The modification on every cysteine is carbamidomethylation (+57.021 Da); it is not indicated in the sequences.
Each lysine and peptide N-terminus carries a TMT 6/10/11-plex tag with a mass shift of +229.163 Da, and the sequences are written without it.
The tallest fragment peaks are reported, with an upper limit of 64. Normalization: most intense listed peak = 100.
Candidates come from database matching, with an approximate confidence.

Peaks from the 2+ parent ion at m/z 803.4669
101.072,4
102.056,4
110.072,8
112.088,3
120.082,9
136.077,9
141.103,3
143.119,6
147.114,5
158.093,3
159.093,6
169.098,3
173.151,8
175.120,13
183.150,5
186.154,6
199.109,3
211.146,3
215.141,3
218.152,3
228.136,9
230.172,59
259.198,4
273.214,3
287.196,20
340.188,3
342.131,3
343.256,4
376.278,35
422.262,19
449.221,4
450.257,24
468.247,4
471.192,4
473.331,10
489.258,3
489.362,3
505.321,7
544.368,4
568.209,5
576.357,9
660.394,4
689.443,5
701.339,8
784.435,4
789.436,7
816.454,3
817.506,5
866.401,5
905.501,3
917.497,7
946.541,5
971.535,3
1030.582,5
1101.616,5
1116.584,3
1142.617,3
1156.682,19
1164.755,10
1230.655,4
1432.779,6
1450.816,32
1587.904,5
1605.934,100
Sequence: GYPIEQLAQ(deam)K
Posterior probability: 99%
Next best: none
Chemical formula: C68[13C]8H122N14[15N]2O21; Calculated monoisotopic mass: 1604.9180 Da; Error: +0.8 ppm; Matched intensity: 62%; Bonds covered: 8 of 9; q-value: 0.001; Source protein: Citrate synthase (cisY, Q0K8G2); Observed mass: 1604.919 Da; Residues whose order the peaks leave open: P3-I4
Assignments: 101.072 imm(Q); 102.056 imm(E); 136.077 imm(Y); 230.172 cleaved tag; 259.198 a1+; 287.196 b1+; 340.188 int. PIE; 376.278 y1+; 422.262 a2+; 450.257 b2+; 468.247 int. PIEQ; 505.321 y2+; 576.357 y3+; 660.394 b4+; 689.443 y4+; 789.436 b5+; 817.506 y5+; 917.497 b6+; 946.541 y6+; 1030.582 b7+; 1101.616 b8+; 1156.682 y8+; 1230.655 b9+; 1605.934 p+

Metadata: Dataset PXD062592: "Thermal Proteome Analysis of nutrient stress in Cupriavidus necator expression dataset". The material is from Cupriavidus necator H16. Sample details: strain: H16; material: cells. The proteins were cleaved with trypsin. Spectra were acquired on Q Exactive. These are deconvoluted peaks, so an ion of higher charge, the precursor included, can appear at its 1+ m/z.